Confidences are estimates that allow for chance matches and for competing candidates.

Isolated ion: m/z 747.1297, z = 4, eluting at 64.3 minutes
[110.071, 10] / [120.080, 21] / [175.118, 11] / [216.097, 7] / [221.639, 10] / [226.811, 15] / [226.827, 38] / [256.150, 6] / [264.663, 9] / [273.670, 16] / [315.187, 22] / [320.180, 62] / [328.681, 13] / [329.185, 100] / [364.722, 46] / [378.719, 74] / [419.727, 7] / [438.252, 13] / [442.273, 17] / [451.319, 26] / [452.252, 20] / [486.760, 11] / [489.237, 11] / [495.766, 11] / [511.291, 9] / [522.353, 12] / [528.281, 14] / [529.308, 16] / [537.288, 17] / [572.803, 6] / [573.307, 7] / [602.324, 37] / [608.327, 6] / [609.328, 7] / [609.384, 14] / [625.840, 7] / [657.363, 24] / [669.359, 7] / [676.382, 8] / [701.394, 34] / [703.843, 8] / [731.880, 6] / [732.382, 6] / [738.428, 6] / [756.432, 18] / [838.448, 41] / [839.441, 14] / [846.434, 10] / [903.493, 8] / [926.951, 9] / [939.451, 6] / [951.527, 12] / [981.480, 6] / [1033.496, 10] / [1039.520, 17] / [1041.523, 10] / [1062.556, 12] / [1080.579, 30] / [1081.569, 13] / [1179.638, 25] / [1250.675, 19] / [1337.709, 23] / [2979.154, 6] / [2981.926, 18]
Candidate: (tmtpro)-HSQVFSTAEDNQSAVT(fo)IHVLQGER
Assignment confidence: 90%
Modified residues: a TMTpro tag on the N-terminus and formylation on T16
Calculated monoisotopic mass: 2984.4913 Da
Mass error: -0.5 ppm
Bonds covered: 17 of 23
Observed mass: 2984.490 Da
Order not shown by the fragments: T7-D10, N11-Q12, Q21-E23
Labelled peaks: 175.118 = y1 +R, 489.237 = y4 +QGE, 602.324 = y5 +L, 701.394 = y6 +V, 838.448 = y7 +H, 419.727 = y7++, 951.527 = y8 +I, 1080.579 = y9 +T(fo), 1179.638 = y10 +V, 1250.675 = y11 +A, 625.840 = y11++, 1337.709 = y12 +S, 669.359 = y12++, 442.273 = b1 +(tmtpro)-H, 221.639 = b1++, 529.308 = b2 +S, 657.363 = b3 +Q, 329.185 = b3++, 756.432 = b4 +V, 378.719 = b4++, 903.493 = b5 +F, 452.252 = b5++, 495.766 = b6++ +S, 703.843 = b10++, 1062.556 = y9-H2O, 939.451 = y17-NH3++, 1033.496 = y19-NH3++, 511.291 = b2-H2O, 256.150 = b2-H2O++, 320.180 = b3-H2O++, 738.428 = b4-H2O, 486.760 = b6-H2O++, 537.288 = b7-H2O++, 572.803 = b8-H2O++, 573.307 = b8-NH3++, 216.097 = internal SQ, 110.071 = immonium H, 120.080 = immonium F

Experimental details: The proteins were cleaved with trypsin. Spectrometer: Orbitrap Fusion Lumos.